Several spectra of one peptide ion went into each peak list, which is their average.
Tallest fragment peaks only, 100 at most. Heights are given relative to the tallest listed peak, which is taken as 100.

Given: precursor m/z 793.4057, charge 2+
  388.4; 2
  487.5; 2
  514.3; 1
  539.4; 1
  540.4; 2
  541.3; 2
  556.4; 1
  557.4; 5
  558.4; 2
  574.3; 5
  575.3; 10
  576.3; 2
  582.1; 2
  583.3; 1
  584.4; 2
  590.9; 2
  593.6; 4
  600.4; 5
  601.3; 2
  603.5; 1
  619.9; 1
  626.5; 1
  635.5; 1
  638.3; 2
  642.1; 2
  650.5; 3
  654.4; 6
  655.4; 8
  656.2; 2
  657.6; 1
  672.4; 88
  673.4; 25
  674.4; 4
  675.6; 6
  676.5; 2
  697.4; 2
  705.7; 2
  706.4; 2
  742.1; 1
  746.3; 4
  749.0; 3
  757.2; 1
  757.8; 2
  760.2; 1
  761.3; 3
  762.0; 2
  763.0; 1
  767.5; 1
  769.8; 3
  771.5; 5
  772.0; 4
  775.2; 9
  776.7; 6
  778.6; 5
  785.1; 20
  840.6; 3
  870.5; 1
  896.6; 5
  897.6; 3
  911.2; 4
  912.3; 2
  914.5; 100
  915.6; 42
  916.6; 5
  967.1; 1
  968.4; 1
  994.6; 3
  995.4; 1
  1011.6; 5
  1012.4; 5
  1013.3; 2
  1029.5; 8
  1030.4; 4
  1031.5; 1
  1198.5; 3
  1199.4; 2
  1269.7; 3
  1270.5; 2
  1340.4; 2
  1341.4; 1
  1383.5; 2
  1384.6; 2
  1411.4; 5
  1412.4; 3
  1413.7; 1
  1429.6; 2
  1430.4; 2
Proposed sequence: ASQNRDPAATSVAAAR (firm)
Calculated monoisotopic mass: 1584.7968 Da; Intensity explained: 61%; Backbone bonds with an ion: 7 of 15
Matched peaks:
574.3  y6
650.5  y13(2+)
654.4  b6-H2O
655.4  b6-NH3
672.4  b6
673.4  b6 iso1
746.3  y8
896.6  y10-H2O
914.5  y10
915.6  y10 iso1
1011.6  y11-H2O
1029.5  y11
1030.4  y11 iso1
1198.5  b12
1199.4  b12 iso1
1269.7  b13
1270.5  b13 iso1

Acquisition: This sample is of Homo sapiens origin. Precursors were fragmented using CID. Expect fragment mass errors of up to 0.5 m/z.